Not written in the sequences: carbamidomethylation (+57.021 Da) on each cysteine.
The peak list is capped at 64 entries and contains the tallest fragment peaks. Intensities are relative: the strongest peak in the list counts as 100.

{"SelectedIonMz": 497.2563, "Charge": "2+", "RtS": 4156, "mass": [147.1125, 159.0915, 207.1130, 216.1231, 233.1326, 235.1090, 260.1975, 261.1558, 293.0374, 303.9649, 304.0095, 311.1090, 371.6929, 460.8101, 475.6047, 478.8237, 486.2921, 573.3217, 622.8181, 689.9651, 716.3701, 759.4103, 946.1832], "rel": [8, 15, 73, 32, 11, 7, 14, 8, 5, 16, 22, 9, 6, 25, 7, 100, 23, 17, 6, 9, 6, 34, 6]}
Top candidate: SFWSPELK (prob. 99%)
Precursor error: +1.3 ppm | Explained intensity: 43% | Bond coverage: 5 of 7 | Observed mass: 992.498 Da | Stretches of unproven order: S1-F2, P5-E6
Assignments:
* 147.1125 = y1
* 159.0915 = imm(W)
* 207.1130 = a2
* 235.1090 = b2
* 260.1975 = y2
* 371.6929 = y6-NH3^2
* 486.2921 = y4
* 573.3217 = y5
* 759.4103 = y6

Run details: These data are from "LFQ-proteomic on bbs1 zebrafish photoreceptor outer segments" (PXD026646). The specimen is from Danio rerio. Proteins were cut into peptides with trypsin. These are HCD spectra acquired on Q Exactive HF.